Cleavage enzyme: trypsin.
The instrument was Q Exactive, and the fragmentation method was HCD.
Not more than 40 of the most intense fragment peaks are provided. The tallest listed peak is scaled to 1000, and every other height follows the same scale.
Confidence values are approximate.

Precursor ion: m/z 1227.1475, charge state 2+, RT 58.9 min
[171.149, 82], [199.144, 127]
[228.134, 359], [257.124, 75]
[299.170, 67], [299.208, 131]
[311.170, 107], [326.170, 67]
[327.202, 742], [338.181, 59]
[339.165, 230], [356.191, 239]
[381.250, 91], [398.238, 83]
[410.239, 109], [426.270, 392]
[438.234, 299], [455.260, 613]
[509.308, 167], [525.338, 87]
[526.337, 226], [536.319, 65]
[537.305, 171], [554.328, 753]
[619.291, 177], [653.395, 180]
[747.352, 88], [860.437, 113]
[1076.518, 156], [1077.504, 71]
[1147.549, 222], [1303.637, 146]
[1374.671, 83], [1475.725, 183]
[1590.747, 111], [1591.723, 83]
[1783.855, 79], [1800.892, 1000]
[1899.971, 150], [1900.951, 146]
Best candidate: VVQAGVVPIDTAGVASELQGSWNR (confidence 99%)
Elemental formula: C107H173N31O35; Theoretical neutral mass: 2452.2710 Da; Cleavages seen: 15 of 23; Measured neutral mass: 2452.280 Da; Stretches of unproven order: P8-I9, G13-V14, S16-E17, G20-R24
Ion assignments: 171.149 a(2), 199.144 b(2), 228.134 int VQ, 257.124 int QAG, 299.170 int VQA, 299.208 a(3), 326.170 int PID, 327.202 b(3), 356.191 int VQAG, 398.238 b(4), 438.234 b(5)-NH3, 455.260 b(5), 526.337 a(6), 536.319 b(6)-H2O, 537.305 b(6)-NH3, 554.328 b(6), 619.291 y(5), 653.395 b(7), 747.352 y(6), 860.437 y(7), 1076.518 y(9), 1147.549 y(10), 1303.637 y(12), 1374.671 y(13), 1475.725 y(14), 1590.747 y(15), 1783.855 y(17)-NH3, 1800.892 y(17), 1899.971 y(18)